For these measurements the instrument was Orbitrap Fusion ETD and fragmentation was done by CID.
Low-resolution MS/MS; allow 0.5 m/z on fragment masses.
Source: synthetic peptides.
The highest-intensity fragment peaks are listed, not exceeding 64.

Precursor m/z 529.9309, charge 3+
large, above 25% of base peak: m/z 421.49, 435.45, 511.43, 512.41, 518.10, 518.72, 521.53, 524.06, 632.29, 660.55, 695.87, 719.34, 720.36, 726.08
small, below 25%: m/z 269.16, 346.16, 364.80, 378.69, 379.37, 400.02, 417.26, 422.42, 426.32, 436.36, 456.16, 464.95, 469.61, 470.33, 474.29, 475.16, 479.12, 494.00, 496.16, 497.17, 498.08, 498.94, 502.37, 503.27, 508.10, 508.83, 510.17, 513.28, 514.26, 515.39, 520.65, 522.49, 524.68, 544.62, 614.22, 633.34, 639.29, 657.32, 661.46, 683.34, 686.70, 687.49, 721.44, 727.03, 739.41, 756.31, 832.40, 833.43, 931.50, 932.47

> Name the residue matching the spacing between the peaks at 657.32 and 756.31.
gap=98.99; residue=valine (V); residue mass=99.07

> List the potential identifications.
- HMMKEVLSTGQGNR [firm, 99%]

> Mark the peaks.
b2 269.16
y3 346.16
b6++ 378.69
b3 400.02
b7-H2O++ 426.32
b7++ 435.45
y4-H2O 456.16
y4 474.29
y4 isotope 475.16
b4-H2O 510.17
precursor-H2O+++ 524.06
y6-H2O 614.22
y6 632.29
y6 isotope 633.34
b5-H2O 639.29
b5 657.32
y12++ 660.55
y7 719.34
y7 isotope 720.36
y13++ 726.08
b6 756.31
y8 832.40
y8 isotope 833.43
y9 931.50

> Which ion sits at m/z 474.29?
The ion y4 accounts for m/z 474.29: the last 4 residues (QGNR), charge 1+.